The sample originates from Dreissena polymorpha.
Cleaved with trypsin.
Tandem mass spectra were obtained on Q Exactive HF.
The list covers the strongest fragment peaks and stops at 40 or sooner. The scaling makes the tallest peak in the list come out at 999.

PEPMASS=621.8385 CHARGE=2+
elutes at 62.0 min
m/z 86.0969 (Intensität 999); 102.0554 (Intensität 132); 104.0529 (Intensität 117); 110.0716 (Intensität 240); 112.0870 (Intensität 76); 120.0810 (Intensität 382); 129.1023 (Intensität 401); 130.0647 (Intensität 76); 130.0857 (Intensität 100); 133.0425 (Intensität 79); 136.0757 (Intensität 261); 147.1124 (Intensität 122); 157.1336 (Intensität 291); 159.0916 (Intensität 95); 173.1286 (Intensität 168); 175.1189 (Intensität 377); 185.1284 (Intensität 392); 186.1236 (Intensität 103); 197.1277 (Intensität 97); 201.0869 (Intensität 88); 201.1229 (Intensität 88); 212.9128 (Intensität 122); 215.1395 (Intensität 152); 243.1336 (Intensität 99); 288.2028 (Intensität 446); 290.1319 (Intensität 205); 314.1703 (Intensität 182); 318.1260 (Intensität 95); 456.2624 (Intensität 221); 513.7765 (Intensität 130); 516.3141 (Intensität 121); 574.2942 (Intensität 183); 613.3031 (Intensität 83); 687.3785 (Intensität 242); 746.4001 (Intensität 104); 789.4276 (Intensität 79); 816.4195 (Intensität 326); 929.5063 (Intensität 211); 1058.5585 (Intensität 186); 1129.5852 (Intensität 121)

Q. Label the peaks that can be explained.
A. 175.1189: y1, 288.2028: y2, 574.2942: y5, 687.3785: y6, 816.4195: y7, 929.5063: y8, 1129.5852: y10, 185.1284: b2, 314.1703: b3, 157.1336: a2, 201.0869: internal AE, 215.1395: internal EL-CO, 243.1336: internal EL, 86.0969: immonium L/I, 102.0554: immonium E, 112.0870: immonium R-NH3

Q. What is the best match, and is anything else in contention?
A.
  IAELELNGDLR, probability 99%

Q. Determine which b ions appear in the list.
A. b2 and b3.

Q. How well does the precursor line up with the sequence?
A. The calculated m/z comes out at 621.8381, for an error of +0.7 ppm.

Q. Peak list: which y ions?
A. y1, y2, y5, y6, y7, y8 and y10.

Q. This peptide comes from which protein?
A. Phosphoinositide phospholipase C (DPMN_174370, A0A9D4E3A2), residues 333 to 343 (not unique: other genes encoding it, 1).